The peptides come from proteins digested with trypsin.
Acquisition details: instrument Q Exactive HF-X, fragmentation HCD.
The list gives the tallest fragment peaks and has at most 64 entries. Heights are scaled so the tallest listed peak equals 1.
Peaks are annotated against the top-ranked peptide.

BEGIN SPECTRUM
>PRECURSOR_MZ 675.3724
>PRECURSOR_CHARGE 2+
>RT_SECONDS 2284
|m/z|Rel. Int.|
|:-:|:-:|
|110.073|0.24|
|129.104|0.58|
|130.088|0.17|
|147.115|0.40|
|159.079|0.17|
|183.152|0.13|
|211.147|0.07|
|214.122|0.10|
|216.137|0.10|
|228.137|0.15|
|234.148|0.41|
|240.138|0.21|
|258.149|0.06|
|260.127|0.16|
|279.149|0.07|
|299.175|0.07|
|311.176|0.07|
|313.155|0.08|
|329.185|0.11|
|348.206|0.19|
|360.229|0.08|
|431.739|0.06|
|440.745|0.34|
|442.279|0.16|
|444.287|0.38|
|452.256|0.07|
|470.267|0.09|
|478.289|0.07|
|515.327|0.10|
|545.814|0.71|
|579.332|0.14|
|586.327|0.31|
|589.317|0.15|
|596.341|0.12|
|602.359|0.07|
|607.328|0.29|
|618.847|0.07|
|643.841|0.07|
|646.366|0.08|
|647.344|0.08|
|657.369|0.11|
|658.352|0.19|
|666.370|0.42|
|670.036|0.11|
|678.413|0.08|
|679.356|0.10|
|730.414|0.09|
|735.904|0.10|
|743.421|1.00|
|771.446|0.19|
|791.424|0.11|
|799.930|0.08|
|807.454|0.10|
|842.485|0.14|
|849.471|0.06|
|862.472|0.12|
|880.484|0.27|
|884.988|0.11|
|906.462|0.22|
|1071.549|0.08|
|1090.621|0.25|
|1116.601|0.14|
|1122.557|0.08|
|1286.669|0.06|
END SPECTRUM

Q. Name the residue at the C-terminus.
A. K, that is, lysine.

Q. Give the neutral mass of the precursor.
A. Applying (m/z − 1.00728) × 2 yields 1348.730 Da.

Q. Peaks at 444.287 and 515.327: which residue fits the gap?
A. The residue mass of alanine (A) is 71.037, which matches the gap of 71.040.

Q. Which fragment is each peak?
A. 147.115 is y1, 234.148 is y2, 444.287 is y4, 515.327 is y5, 646.366 is y6, 743.421 is y7, 880.484 is y8, 440.745 is y8^2, 1090.621 is y10, 545.814 is y10^2, 596.341 is y11^2, 159.079 is b2, 260.127 is b3, 470.267 is b5, 607.328 is b6, 906.462 is b9, 1116.601 is b11, 129.104 is y1-18, 130.088 is y1-17, 216.137 is y2-18, 862.472 is y8-18, 431.739 is y8-18^2, 452.256 is b5-18, 589.317 is b6-18, 579.332 is a6, 666.370 is p-18^2, 183.152 is internal PI-28, 211.147 is internal PI, 348.206 is internal PIH, 647.344 is internal PIHPMA, 110.073 is immonium H

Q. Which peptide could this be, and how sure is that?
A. TGTPIHPMAPLSK, 0.99
Probably mixed in: EKAVQLASEDLAGKPDNIK [z=3] - 258.149 is b2, 329.185 is b3, 586.327 is y5, 771.446 is y7, 842.485 is y8, 1071.549 is b10, 1286.669 is y12